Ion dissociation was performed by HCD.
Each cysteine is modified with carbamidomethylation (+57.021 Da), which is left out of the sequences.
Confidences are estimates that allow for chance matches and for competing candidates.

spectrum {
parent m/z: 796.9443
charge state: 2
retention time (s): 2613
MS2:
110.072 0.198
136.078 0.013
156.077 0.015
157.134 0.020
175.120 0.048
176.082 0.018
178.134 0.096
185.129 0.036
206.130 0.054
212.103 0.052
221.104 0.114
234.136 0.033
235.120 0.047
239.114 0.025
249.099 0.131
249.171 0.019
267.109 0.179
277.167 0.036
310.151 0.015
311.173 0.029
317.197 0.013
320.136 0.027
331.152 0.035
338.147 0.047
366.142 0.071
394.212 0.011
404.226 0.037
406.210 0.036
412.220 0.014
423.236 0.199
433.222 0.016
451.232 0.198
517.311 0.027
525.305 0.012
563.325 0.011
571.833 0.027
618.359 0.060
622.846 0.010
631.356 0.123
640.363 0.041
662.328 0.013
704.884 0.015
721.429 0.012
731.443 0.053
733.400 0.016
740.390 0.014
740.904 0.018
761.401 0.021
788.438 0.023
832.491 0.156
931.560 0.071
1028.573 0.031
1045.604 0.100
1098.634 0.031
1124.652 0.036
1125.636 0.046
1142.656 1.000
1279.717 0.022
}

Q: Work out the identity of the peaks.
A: 1142.656 = y(11), 423.236 = a(4), 110.072 = imm H, 451.232 = b(4), 267.109 = internal EH, 832.491 = y(8), 249.099 = internal EH-H2O, 631.356 = y(12)-H2O²⁺, 1045.604 = y(10), 931.560 = y(9), 618.359 = y(6), 731.443 = y(7), 212.103 = internal PN, 175.120 = y(1), 235.120 = internal HP, 338.147 = internal AEH, 1125.636 = y(11)-NH3, 640.363 = y(12)²⁺, 404.226 = y(4), 1124.652 = y(11)-H2O, 185.129 = b(2), 1028.573 = y(10)-NH3, 311.173 = internal PNV, 517.311 = y(5), 320.136 = internal AEH-H2O, 571.833 = y(11)²⁺, 239.114 = internal EH-CO, 788.438 = p-NH3²⁺, 1279.717 = y(12), 761.401 = b(7), 157.134 = a(2), 733.400 = a(7), 433.222 = b(4)-H2O, 704.884 = y(13)²⁺, 412.220 = internal PNVT, 317.197 = y(3), 662.328 = b(6), 525.305 = internal PNVTL

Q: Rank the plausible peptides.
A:
#1 LAEHPNVTLTISAAR | 0.99

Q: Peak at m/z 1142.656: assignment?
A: The annotation at m/z 1142.656 is y(11), which stands for the last 11 residues (PNVTLTISAAR), charge 1+.

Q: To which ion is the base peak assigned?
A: Peak at m/z 1142.656, assigned y(11): the last 11 residues (PNVTLTISAAR), charge 1+.

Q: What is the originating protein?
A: DNA dC->dU-editing enzyme APOBEC-3D (APOBEC3D, Q96AK3), residues 120 to 134; the same sequence is also encoded elsewhere (other genes: 1).